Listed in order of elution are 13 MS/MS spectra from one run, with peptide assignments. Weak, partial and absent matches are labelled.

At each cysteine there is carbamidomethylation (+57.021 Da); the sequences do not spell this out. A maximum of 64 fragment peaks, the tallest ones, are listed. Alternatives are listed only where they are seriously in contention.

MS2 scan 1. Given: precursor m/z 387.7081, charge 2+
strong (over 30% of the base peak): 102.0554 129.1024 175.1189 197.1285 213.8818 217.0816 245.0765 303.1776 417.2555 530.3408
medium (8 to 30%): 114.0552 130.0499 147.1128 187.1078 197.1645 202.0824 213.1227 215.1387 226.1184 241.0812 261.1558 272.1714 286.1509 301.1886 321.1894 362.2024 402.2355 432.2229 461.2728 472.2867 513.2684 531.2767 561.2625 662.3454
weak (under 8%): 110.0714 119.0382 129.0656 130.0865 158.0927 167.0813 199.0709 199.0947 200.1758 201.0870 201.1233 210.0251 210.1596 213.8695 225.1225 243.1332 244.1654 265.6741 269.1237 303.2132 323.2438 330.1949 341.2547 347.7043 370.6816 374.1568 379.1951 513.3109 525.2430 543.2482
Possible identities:
1. ELETGPK picked at isotope +1	very likely, 90%
Elemental formula: C33H56N8O13
Monoisotopic mass: 772.3967 Da
Observed mass: 773.402 Da (M+1 peak)
Ion assignments:
ion	m/z
y1 +K	147.1128
y2 +P	244.1654
y3 +G	301.1886
y4 +T	402.2355
y5 +E	531.2767
b2 +EL	243.1332
y1-H2O	129.1024
y1-NH3	130.0865
y5-H2O	513.2684
b2-H2O	225.1225
a1	102.0554
a2	215.1387

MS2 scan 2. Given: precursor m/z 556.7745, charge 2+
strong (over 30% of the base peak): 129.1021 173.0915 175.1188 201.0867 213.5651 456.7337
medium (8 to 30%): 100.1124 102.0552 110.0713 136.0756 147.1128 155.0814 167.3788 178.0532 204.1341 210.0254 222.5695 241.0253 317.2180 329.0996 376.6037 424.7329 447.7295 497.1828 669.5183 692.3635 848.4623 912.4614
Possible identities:
1. AEPDHM[Oxidation]VLGK	likely, 75%
Observed mass: 1111.534 Da
Ion assignments:
ion	m/z
y1 +K	147.1128
y2 +G	204.1341
y3 +L	317.2180
y8	912.4614
y8^2+	456.7337
b2 +AE	201.0867
y1-H2O	129.1021
y8-CH4SO	848.4623
y8-CH4SO^2+	424.7329
y8-H2O^2+	447.7295
a2	173.0915
internal PDHM[Oxidation]	497.1828
immonium E	102.0552
immonium H	110.0713

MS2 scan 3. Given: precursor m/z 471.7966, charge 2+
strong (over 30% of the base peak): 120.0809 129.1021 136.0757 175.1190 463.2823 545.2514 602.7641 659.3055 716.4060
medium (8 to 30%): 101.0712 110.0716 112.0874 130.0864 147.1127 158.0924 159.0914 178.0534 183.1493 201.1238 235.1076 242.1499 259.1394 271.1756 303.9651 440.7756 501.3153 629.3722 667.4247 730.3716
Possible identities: unknown
Observed mass: 941.579 Da

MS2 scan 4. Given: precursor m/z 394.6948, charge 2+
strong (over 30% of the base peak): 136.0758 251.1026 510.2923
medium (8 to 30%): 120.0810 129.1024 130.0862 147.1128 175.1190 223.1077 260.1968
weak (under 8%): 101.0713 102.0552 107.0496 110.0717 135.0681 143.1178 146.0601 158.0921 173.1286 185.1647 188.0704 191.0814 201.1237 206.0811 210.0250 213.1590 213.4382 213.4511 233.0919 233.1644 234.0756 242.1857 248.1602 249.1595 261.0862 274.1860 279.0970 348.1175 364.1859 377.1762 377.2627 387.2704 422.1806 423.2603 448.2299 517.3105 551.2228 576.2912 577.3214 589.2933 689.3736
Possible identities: not identified
Observed mass: 787.375 Da

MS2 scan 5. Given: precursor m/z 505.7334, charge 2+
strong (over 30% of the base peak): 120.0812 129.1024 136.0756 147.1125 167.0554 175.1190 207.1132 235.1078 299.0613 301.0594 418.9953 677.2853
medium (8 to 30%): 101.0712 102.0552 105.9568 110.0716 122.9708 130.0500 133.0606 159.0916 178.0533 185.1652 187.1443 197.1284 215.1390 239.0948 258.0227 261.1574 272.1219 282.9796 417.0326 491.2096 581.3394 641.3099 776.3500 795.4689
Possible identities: no reliable match
Observed mass: 1009.452 Da

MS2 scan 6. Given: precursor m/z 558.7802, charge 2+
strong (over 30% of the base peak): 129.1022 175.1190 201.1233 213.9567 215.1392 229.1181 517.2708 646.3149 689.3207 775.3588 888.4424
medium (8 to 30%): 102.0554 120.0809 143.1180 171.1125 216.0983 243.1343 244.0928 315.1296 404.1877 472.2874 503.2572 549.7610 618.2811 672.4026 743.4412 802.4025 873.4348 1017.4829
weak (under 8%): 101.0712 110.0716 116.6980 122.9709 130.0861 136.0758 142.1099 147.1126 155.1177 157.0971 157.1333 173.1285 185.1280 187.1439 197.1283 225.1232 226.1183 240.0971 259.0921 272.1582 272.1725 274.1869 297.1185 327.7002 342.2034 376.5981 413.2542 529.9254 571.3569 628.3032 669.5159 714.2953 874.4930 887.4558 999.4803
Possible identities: no reliable match
Observed mass: 1115.546 Da

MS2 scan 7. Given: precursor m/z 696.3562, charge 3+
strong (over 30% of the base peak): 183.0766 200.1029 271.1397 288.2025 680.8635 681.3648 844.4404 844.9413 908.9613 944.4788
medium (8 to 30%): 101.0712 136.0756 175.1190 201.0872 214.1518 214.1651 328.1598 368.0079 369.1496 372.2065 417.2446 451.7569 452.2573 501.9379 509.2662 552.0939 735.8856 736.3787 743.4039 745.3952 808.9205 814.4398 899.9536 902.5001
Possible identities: not identified
Observed mass: 2086.047 Da

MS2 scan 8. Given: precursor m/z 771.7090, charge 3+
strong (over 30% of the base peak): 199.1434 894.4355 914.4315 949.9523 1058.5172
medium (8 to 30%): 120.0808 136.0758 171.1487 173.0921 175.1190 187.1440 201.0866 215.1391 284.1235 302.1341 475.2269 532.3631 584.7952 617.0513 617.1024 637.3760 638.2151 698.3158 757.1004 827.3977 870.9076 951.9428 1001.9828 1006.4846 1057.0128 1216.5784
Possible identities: not identified
Observed mass: 2312.105 Da

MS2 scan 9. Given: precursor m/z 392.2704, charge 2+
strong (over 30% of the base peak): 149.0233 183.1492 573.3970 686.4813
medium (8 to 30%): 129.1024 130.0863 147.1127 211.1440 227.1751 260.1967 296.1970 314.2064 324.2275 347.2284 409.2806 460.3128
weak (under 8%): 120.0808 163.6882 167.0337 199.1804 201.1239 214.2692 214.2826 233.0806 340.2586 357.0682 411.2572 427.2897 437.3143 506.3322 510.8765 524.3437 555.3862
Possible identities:
1. LPLSLLK	long shot, 25%
2. LPLLSLK	long shot, 20%
3. PLILTVK	long shot, 15%
4. PLLLSLK	long shot, 10%
Observed mass: 782.526 Da
Ion assignments, taking the likeliest candidate:
ion	m/z
y1 +K	147.1127
y2 +L	260.1967
y4 +SL	460.3128
y5 +L	573.3970
b2 +LP	211.1440
b3 +L	324.2275
b4 +S	411.2572
b5 +L	524.3437
y1-H2O	129.1024
y1-NH3	130.0863
y5-H2O	555.3862
b5-H2O	506.3322
a2	183.1492
internal LL-CO	199.1804
internal LS	201.1239
internal LL	227.1751
internal LSL-H2O	296.1970
internal LSL	314.2064
internal LSLL	427.2897

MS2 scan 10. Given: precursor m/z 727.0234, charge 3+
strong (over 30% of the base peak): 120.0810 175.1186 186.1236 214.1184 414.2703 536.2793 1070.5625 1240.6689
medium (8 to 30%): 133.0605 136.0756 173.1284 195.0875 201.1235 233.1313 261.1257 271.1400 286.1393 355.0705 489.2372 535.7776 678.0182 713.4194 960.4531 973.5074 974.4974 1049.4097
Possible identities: not identified
Observed mass: 2178.048 Da

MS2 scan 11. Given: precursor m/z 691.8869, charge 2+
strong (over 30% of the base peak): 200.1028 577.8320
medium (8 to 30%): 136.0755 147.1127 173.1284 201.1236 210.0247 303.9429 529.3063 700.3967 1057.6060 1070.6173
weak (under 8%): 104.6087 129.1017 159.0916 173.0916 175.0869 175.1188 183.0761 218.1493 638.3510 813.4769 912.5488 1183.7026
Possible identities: not identified
Observed mass: 1381.759 Da

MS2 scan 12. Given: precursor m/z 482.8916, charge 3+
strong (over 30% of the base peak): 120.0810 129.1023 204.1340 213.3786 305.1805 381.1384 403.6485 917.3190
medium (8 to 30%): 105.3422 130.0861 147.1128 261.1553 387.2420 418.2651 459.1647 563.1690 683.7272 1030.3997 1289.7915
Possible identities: no reliable match
Observed mass: 1445.653 Da

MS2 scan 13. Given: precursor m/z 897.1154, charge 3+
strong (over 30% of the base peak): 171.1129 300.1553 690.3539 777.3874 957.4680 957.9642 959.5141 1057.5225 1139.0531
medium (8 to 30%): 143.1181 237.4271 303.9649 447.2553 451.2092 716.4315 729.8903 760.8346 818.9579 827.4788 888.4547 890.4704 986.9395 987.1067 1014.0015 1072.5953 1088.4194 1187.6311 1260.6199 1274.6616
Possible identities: unassigned
Observed mass: 2688.324 Da

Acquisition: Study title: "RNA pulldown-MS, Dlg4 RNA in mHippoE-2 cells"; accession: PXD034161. Source species: Mus musculus. The study seeks RNA-binding proteins that prefer m6A-modified RNA, using a biotinylated RNA bait from a known m6A site in the Dlg4 (PSD-95) mRNA 3'-UTR. Lysates of a mouse hippocampal cell line were pulled down with m6A-RNA, unmodified A-RNA or no RNA, and the eluates were compared by proteomics. Experimental condition: strain: mHippoE-2; material: hippocampal cell line lysate; extract: RNA pulldown, streptavidin-agarose, biotin elution. Cleavage enzyme: trypsin. Acquisition instrument: Q Exactive HF.